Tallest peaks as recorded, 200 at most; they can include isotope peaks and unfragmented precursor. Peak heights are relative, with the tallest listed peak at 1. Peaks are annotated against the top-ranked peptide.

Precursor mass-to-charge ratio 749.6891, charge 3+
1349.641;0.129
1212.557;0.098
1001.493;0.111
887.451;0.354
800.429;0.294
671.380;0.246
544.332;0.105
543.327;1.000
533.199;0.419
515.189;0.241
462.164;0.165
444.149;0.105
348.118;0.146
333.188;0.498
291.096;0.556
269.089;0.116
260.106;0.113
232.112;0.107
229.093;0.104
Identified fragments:
mz,ion
543.327,y5
291.096,b2
333.188,y3
533.199,b5
887.451,y8
800.429,y7
671.380,y6
515.189,b5-H2O
462.164,b4
348.118,b3
260.106,int C[Carbamidomethyl]V
1001.493,y9
232.112,int C[Carbamidomethyl]V-CO
544.332,y5 13C
444.149,b4-H2O
229.093,int NN
1212.557,y11-NH3
Rank 1: [Formyl]-FDGNAC[Carbamidomethyl]VILNNNSEQPIGTR, probable
PTMs: formylation on the N-terminus and carbamidomethylation on C6; Calculated monoisotopic mass: 2246.0386 Da; Backbone bonds with an ion: 10 of 19; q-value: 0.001; Residues whose order the peaks leave open: F1-D2, C6-N11, P16-I17, G18-R20

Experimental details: Proteins were digested with trypsin. Fragment ions were generated by HCD.